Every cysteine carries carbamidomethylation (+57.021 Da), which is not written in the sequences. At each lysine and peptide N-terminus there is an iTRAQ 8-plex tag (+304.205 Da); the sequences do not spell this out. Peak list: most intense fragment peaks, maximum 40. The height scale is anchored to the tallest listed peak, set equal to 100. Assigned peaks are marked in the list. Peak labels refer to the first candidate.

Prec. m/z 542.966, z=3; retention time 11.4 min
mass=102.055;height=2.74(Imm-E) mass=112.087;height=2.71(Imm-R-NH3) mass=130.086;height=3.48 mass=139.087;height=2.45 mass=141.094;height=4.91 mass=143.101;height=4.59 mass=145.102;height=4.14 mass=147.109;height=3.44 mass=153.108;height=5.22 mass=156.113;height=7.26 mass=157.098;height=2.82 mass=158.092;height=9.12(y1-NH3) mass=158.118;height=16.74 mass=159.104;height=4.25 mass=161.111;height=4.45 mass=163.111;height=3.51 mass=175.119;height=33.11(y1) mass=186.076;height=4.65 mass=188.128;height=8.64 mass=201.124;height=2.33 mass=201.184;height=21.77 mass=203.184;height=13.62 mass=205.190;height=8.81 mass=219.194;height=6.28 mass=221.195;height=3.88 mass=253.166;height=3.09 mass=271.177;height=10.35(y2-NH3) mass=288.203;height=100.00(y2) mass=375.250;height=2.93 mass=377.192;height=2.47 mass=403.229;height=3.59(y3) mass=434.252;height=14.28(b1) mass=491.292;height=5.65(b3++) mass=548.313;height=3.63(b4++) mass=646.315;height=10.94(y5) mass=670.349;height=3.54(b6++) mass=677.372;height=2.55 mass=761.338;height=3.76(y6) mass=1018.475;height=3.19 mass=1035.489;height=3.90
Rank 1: EKDNEDLR (confident, 99%)
Monoisotopic mass: 1625.8834 Da | Explained intensity: 57% | Cleavages seen: 7 of 7 | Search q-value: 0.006 | From protein: La ribonucleoprotein 4 (Larp4, A0A8I6ABX4) | Location: 510-517 | Measured neutral mass: 1625.876 Da | Residues the ladder does not order: none

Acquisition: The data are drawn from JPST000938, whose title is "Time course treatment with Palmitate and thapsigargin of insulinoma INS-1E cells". This sample is of Rattus rattus origin. Experimental condition: material: INS-1E insulinoma cells; strain: INS-1E. The peptides come from proteins digested with trypsin. The instrument was LTQ Orbitrap Velos, and the fragmentation method was HCD.